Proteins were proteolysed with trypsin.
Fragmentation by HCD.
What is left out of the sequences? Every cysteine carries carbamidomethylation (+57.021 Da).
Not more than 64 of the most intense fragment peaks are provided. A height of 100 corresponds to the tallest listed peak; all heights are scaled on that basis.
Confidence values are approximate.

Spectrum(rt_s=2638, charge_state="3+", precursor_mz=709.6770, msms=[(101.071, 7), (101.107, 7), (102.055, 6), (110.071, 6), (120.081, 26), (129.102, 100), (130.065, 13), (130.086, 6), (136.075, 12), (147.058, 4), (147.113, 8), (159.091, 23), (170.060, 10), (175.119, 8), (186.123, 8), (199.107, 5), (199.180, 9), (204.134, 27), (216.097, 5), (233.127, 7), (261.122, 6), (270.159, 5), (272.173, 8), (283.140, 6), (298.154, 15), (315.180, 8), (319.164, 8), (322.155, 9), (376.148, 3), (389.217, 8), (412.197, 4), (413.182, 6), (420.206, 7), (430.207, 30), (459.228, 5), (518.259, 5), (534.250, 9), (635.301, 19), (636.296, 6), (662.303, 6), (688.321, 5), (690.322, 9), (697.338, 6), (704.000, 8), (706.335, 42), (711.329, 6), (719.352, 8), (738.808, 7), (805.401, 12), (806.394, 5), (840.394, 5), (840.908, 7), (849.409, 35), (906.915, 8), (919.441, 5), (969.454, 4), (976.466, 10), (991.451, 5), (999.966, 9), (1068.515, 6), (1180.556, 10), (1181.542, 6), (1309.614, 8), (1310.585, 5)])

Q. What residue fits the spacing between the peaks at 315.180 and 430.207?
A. The separation is 115.027, consistent with aspartate (D) at residue mass 115.027.

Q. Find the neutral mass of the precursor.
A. Applying (m/z − 1.00728) × 3 yields 2126.009 Da.

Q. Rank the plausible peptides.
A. {"KWDPYKQ(+0.98)GFGNVATNTDGK": "fairly confident"}

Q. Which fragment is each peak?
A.
101.107 → a1
120.081 → imm. F
129.102 → y1-H2O
130.086 → y1-NH3
136.075 → imm. Y
147.113 → y1
159.091 → imm. W
186.123 → y2-H2O
204.134 → y2
216.097 → TN internal
233.127 → PY-CO internal
261.122 → PY internal
298.154 → b2-NH3
315.180 → b2
319.164 → y3
376.148 → DPY internal
389.217 → PYK internal
412.197 → b3-H2O
413.182 → b3-NH3
420.206 → y4
430.207 → b3
518.259 → PYKQ(+0.98) internal
534.250 → y5
635.301 → y6
688.321 → y7-H2O
690.322 → b5
704.000 → precursor-NH3³⁺
706.335 → y7
719.352 → y14²⁺
805.401 → y8
840.394 → y16-H2O²⁺
849.409 → y16²⁺
906.915 → y17²⁺
919.441 → y9
976.466 → y10
991.451 → y18-NH3²⁺
999.966 → y18²⁺
1180.556 → y12

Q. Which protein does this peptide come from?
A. Fibrinogen beta chain (FGB, P02675), residues 295 to 313.

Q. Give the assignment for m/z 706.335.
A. The peak at m/z 706.335 comes from y7, that is, the last 7 residues (ATNTDGK), charge 1+.